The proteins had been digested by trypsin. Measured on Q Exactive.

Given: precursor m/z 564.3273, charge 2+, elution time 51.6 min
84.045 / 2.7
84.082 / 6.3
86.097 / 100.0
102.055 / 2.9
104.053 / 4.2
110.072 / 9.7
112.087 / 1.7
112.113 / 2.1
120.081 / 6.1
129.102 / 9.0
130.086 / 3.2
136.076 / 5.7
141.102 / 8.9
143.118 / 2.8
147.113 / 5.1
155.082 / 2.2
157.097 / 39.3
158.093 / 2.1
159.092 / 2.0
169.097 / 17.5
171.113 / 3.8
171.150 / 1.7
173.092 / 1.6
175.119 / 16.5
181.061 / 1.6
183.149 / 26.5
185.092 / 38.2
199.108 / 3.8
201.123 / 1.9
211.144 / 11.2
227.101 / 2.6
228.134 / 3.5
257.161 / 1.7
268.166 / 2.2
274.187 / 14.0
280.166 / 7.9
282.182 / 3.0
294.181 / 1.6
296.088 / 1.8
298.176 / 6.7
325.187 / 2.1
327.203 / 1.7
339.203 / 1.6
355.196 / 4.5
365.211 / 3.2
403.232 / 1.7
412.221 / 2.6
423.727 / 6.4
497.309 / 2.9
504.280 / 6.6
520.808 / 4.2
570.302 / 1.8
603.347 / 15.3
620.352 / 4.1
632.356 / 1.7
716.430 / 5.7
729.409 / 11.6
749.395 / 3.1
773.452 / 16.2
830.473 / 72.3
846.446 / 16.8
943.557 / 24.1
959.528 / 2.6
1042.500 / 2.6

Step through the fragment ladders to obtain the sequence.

Charge 2+ and m/z 564.3273 put the neutral mass of the precursor at 1126.640 Da.

The y-ion series, read from the C-terminus, with a start of 19.018 (water plus a proton):
y1 175.119: +156.101 = R
y2 274.187: +99.068 = V
y3 403.232: +129.045 = E
y4 504.280: +101.048 = T
y5 603.347: +99.067 = V
y6 716.430: +113.083 = L/I
y7 773.452: +57.022 = G
y8 830.473: +57.021 = G
y9 943.557: +113.084 = L/I
From the last y ion to the intact peptide (MH+): 184.09 = a gap that fits P + S (order open)

The b series goes from the N-terminus, and its starting value is a proton (1.007):
b2 185.092: +184.085 = a gap that fits P + S (order open)
b3 298.176: +113.084 = L/I
b4 355.196: +57.020 = G
b5 412.221: +57.025 = G

Sequence with mass gaps: <184.085>LGGLVTEVR. I and L are not distinguished.

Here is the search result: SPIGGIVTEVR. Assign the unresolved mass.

The gap of 184.085 is SP, calculated 184.085.
Calculated mass 1126.635 Da; observed 1126.640 Da.

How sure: 0.99
Assigned peaks: 175.119: y1, 274.187: y2, 403.232: y3, 504.280: y4, 603.347: y5, 716.430: y6, 773.452: y7, 830.473: y8, 943.557: y9, 520.808: y10++, 185.092: b2, 298.176: b3, 355.196: b4, 412.221: b5, 158.093: y1-NH3, 257.161: y2-NH3, 280.166: b3-H2O, 157.097: a2, 327.203: a4, 143.118: IG-CO internal, 171.113: IG internal, 183.149: PI-CO internal, 201.123: VT internal, 211.144: PI internal, 228.134: IGG internal, 268.166: PIG internal, 325.187: PIGG internal, 84.045: imm. E-H2O, 86.097: imm. L/I, 102.055: imm. E, 112.087: imm. R-NH3